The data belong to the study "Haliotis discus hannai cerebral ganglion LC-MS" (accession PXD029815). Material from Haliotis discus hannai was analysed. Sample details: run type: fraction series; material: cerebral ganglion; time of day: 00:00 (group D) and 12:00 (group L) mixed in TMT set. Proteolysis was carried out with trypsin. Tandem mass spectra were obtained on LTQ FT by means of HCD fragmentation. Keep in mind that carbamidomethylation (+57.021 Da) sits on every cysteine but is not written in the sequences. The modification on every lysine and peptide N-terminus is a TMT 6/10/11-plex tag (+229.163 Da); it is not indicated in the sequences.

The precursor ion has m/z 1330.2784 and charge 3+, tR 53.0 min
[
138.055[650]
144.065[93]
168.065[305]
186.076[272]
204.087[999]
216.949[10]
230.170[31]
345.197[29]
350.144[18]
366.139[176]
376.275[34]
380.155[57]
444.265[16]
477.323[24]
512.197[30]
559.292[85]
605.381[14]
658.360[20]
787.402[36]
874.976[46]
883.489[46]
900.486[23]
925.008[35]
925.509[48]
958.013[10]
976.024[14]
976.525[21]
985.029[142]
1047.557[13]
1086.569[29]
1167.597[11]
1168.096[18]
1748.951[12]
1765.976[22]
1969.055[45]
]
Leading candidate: DVDVELFNQTK plus an N-glycan near 2223 Da; its composition is open
How sure: 90%
Observed mass: 3987.813 Da
Assignments: 138.06 [HexNAc fragment]; 144.07 [HexNAc fragment]; 168.07 [HexNAc-2H2O]; 186.08 [HexNAc-H2O]; 204.09 [HexNAc]; 230.17 [cleaved tag]; 345.20 [b1]; 366.14 [HexHexNAc]; 376.28 [y1]; 444.27 [b2]; 477.32 [y2]; 512.20 [HexHexNAcFuc]; 559.29 [b3]; 605.38 [y3]; 658.36 [b4]; 787.40 [b5]; 883.49 [Y0(2+)]; 900.49 [b6]; 985.03 [Y1(2+)]; 1047.56 [b7]; 1086.57 [Y2(2+)]; 1167.60 [Y3(2+)]; 1168.10 [Y3(2+) 13C]; 1765.98 [Y0]; 1969.06 [Y1]